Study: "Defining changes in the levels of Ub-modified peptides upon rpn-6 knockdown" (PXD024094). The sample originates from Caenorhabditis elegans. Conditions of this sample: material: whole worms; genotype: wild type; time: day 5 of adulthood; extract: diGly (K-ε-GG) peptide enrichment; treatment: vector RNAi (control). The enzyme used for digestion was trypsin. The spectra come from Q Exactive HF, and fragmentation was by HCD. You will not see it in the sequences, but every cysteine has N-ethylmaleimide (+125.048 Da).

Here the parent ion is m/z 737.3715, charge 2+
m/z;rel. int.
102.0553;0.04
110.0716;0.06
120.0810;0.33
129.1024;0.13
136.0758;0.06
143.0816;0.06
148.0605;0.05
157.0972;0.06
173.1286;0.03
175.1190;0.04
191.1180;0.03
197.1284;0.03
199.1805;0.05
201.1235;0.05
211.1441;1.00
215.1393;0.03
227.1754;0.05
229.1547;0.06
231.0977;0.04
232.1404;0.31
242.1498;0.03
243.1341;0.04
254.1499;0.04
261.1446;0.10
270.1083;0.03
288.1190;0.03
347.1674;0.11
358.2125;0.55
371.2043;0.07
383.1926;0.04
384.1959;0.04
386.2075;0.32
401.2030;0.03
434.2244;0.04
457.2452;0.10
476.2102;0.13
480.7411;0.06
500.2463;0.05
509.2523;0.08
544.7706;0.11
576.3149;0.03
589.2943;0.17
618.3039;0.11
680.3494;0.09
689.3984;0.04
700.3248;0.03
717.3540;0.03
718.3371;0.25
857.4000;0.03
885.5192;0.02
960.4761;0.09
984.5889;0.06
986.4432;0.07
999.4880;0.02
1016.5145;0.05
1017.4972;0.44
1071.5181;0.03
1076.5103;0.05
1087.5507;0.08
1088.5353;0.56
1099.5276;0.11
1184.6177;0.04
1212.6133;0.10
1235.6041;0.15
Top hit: none found
Measured neutral mass: 1472.728 Da